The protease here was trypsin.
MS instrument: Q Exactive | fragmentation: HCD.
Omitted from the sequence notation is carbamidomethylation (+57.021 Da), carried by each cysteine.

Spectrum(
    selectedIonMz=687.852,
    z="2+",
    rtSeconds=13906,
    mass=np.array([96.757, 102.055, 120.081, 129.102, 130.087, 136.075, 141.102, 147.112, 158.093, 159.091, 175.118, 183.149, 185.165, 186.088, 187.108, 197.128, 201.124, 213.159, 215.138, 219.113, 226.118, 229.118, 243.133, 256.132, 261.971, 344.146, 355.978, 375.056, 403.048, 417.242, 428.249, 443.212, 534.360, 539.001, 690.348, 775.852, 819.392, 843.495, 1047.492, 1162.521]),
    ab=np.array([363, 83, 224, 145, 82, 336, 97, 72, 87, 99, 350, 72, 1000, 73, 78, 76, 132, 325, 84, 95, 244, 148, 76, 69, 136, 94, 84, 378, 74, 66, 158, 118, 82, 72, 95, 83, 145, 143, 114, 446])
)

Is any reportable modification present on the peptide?
No, there is none to report.

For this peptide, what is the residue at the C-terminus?
Arginine, R.

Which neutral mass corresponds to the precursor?
1373.689 Da, found by subtracting 1.00728 from the m/z and multiplying the difference by 2.

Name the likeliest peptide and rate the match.
VIDDIEWSIER
Estimated probability: 0.99

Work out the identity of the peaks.
immonium E at 102.055, y1-NH3 at 158.093, immonium W at 159.091, y1 at 175.118, a2 at 185.165, SI internal at 201.124, b2 at 213.159, IE-CO internal at 215.138, ID internal at 229.118, IE internal at 243.133, y3 at 417.242, b4 at 443.212, y5 at 690.348, y6 at 819.392, y8 at 1047.492, y9 at 1162.521

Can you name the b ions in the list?
b2 and b4.